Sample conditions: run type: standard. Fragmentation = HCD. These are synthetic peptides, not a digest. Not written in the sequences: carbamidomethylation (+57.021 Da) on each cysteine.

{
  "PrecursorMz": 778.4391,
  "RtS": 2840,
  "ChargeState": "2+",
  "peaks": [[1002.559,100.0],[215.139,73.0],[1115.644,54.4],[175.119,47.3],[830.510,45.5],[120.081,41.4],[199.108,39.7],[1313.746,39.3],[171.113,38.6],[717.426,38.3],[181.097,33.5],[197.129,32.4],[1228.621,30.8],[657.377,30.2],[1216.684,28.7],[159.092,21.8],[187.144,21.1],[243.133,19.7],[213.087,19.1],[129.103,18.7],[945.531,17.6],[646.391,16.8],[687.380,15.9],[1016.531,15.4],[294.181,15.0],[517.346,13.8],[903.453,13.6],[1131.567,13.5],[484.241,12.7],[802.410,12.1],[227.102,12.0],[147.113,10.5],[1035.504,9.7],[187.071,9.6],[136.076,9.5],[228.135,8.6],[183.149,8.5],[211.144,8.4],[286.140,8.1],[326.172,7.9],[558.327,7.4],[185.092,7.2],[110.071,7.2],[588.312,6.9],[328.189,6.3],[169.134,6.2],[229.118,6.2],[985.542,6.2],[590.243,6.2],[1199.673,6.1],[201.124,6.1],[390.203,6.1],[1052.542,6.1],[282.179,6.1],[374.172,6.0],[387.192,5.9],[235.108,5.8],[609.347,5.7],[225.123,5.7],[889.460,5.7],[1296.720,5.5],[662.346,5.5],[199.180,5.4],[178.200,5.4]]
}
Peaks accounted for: internal-LG (171.113), y1 (175.119), internal-PT-H2O (181.097), internal-IP-CO (183.149), internal-PT (199.108), internal-DL-CO (201.124), internal-IP (211.144), a2 (215.139), b2-H2O (225.123), internal-DL (229.118), b2 (243.133), internal-LGD (286.140), internal-PTLGD (484.241), y4 (517.346), y10++ (558.327), y5 (646.391), y12++ (657.377), y6 (717.426), y7 (830.510), y8 (945.531), y9-NH3 (985.542), y9 (1002.559), y10 (1115.644), y11-NH3 (1199.673), y11 (1216.684), y12-NH3 (1296.720), y12 (1313.746)
Peptide call: EIPTLGDLAETLKR 99%
Modified residues: none | Elemental formula: C68H118N18O23 | Monoisotopic mass: 1554.8617 Da | Cleavages seen: 10 of 13 | Neutral mass: 1554.864 Da | Residues the ladder does not order: E1-I2, T11-K13
Probably co-isolated: ITIPDLTDVNAIDR (2+), giving y5 (588.312), y6 (687.380), y7 (802.410), y8 (903.453), y10 (1131.567), y11 (1228.621)